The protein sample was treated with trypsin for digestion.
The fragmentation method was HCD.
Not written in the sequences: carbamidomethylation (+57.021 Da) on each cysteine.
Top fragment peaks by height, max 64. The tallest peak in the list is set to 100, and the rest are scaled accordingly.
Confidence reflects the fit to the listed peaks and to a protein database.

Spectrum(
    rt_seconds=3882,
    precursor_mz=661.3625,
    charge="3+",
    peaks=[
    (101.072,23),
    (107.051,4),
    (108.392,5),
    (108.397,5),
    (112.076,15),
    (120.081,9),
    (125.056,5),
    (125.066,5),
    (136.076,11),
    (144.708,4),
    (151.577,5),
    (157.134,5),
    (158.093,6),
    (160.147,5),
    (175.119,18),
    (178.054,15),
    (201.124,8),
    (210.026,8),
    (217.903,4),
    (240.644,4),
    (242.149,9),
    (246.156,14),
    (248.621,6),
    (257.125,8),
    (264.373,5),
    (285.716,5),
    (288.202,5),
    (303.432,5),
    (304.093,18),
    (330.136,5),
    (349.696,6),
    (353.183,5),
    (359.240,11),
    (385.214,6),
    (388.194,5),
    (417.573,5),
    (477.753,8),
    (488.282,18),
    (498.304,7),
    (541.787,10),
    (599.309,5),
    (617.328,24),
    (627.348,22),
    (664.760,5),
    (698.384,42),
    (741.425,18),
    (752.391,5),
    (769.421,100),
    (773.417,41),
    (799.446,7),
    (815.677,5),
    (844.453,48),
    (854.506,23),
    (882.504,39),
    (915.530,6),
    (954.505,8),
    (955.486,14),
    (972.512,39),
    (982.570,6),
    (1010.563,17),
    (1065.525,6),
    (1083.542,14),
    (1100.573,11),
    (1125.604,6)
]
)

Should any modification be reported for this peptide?
Modified: yes (formylation on K12).

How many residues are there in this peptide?
Peptide length = 17 residues.

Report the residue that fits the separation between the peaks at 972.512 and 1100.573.
The gap amounts to 128.061; the matching residue is glutamine (Q) at residue mass 128.059.

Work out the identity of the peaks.
101.07 -> imm. Q, 158.09 -> y1-17, 175.12 -> y1, 242.15 -> int(LQ), 246.16 -> y2, 257.13 -> int(QQ), 349.70 -> b6(2+), 359.24 -> y3, 477.75 -> y8-18(2+), 488.28 -> y4, 498.30 -> b4, 541.79 -> y9-18(2+), 617.33 -> y5, 627.35 -> b5, 698.38 -> b6, 741.43 -> a7, 752.39 -> b7-17, 769.42 -> b7, 773.42 -> y6, 844.45 -> y7, 854.51 -> a8, 882.50 -> b8, 954.51 -> y8-18, 955.49 -> y8-17, 972.51 -> y8, 982.57 -> a9, 1010.56 -> b9, 1083.54 -> y9-17, 1100.57 -> y9

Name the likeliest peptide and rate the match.
  RVELEAALQQAK[Formyl]EELAR, 90%

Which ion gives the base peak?
At m/z 769.421 the ion is b7, which denotes the first 7 residues (RVELEAA), charge 1+.

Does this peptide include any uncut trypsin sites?
Yes; the enzyme missed 1, after R1.